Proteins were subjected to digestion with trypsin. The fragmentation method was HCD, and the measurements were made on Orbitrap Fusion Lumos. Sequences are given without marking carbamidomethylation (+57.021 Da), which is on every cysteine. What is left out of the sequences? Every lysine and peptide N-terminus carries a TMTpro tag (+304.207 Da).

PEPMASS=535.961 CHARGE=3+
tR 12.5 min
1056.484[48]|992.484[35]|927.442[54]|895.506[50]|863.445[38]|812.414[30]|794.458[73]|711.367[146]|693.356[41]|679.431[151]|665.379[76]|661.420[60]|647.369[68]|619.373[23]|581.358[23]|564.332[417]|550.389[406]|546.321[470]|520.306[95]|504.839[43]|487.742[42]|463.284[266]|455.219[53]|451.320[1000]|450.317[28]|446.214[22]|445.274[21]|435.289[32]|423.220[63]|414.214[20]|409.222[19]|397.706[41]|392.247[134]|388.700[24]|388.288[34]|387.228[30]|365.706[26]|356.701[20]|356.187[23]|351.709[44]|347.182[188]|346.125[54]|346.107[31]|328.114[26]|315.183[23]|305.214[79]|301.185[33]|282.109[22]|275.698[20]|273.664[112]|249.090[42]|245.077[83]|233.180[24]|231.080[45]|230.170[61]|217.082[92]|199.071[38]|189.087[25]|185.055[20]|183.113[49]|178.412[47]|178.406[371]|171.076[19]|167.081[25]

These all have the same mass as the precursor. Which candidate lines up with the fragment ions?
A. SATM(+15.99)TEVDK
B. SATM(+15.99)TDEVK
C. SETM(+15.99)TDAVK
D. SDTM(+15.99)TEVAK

(B)
b and y ions with a match: 8 for A, 13 for B, 5 for C and 2 for D.

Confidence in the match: almost certain
Identified fragments:
189.087: int TD-CO
199.071: int TD-H2O
217.082: int TD
231.080: int TM(+15.99)-H2O
245.077: int DE
249.090: int TM(+15.99)
275.698: y2++
305.214: intact tag
328.114: int TDE-H2O
346.125: int TDE
392.247: b1
435.289: a2
445.274: b2-H2O
451.320: y1
463.284: b2
546.321: b3-H2O
550.389: y2
564.332: b3
647.369: b4-CH4SO
661.420: y3-H2O
679.431: y3
693.356: b4-H2O
711.367: b4
794.458: y4
812.414: b5
863.445: b6-CH4SO
895.506: y5
927.442: b6
992.484: b7-CH4SO
1056.484: b7